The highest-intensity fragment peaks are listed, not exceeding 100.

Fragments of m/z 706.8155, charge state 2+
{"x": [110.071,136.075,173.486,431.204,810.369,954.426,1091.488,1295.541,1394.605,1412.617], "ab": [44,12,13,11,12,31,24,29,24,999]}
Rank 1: GTYHGSPDQSHQV
How sure: 0.90
Mods: none
Monoisotopic mass: 1411.6117 Da
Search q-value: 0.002
Species: Homo sapiens
Measured neutral mass: 1411.616 Da
Fragment assignments: [(110.071, "immonium H"), (136.075, "immonium Y"), (810.369, "y7"), (954.426, "y9"), (1091.488, "y10"), (1295.541, "b12"), (1412.617, "p")]

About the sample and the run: Taxonomy: Homo sapiens. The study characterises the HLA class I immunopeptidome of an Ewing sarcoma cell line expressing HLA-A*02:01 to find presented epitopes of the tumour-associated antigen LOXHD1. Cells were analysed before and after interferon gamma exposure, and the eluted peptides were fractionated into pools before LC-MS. The sample: run type: fraction series; strain: SK-N-MC expressing HLA-A*02:01; material: cells; health: Ewing sarcoma; treatment: untreated; extract: HLA class I peptides (bb7.2 immunoprecipitation); fraction: 8. Measurement was carried out with no protease digestion. Acquired on Orbitrap Fusion.